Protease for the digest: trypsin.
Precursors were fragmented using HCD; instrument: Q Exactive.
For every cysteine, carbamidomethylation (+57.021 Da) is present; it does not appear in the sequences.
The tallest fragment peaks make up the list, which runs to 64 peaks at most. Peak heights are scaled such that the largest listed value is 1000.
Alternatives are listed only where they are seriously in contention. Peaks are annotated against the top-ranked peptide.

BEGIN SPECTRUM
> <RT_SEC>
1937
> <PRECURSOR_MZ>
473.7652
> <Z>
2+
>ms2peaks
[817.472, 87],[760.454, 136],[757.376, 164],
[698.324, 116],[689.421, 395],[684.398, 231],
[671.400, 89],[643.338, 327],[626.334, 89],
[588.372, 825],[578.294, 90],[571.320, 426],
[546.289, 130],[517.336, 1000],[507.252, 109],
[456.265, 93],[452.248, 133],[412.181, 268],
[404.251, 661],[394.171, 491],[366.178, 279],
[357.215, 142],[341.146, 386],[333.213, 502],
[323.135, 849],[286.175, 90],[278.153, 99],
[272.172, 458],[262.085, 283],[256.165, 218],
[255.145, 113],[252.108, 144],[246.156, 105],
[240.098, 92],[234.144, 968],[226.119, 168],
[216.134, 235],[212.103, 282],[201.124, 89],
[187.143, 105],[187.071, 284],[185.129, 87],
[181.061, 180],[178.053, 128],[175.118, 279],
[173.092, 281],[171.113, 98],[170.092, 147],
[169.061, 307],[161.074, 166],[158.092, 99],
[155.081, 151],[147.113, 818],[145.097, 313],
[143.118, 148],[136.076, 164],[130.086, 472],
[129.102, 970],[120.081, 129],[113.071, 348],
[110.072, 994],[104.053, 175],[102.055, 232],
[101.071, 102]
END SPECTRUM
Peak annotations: 517.34 y5; 129.10 y1-18; 234.14 y2; 588.37 y6; 147.11 y1; 404.25 y4; 333.21 y3; 130.09 y1-17; 689.42 y7; 341.15 b4-18; 145.10 internal AT-28; 169.06 b2-18; 187.07 b2; 173.09 internal AT; 412.18 b5-18; 216.13 y2-18; 102.06 a1; 256.17 internal ALA; 155.08 internal AT-18; 143.12 internal AV-28; 357.22 internal ATAL; 760.45 y8; 171.11 internal AV; 240.10 b3-18; 286.18 y6-17^2+; 671.40 y7-18; 817.47 y9; 185.13 internal AL
Peptide call: EGATALAVSK, confident, 99%
Modifications: none
Molecular formula: C40H71N11O15
Monoisotopic mass: 945.5131 Da
Intensity explained: 55%
Bond coverage: 9 of 9
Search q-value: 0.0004
Measured neutral mass: 945.516 Da
Residues the ladder does not order: none